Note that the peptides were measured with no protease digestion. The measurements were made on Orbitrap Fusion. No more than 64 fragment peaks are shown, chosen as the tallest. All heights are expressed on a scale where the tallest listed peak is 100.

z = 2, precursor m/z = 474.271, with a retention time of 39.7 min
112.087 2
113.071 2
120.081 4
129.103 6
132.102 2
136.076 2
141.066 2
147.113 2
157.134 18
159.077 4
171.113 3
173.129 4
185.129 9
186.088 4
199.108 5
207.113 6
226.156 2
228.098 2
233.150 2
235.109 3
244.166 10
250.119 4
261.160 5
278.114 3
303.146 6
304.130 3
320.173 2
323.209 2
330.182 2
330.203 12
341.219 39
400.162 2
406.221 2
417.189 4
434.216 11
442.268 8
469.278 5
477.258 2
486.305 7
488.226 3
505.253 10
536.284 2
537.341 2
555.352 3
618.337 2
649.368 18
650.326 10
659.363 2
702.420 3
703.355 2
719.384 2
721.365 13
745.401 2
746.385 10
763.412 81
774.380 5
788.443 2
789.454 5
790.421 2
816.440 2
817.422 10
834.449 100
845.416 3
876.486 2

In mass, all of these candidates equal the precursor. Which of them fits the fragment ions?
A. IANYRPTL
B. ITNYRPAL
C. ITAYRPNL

Candidate A, IANYRPTL.

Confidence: confident, 99%
Annotation:
* 132.102 = y1
* 233.150 = y2
* 330.203 = y3
* 486.305 = y4
* 649.368 = y5
* 763.412 = y6
* 834.449 = y7
* 185.129 = b2
* 618.337 = b5
* 816.440 = b7
* 469.278 = y4-NH3
* 745.401 = y6-H2O
* 746.385 = y6-NH3
* 817.422 = y7-NH3
* 157.134 = a2
* 788.443 = a7
* 171.113 = internal PT-CO
* 186.088 = internal AN
* 199.108 = internal PT
* 250.119 = internal NY-CO
* 278.114 = internal NY
* 320.173 = internal YR
* 434.216 = internal NYR
* 505.253 = internal ANYR
* 112.087 = imm. R-NH3
* 136.076 = imm. Y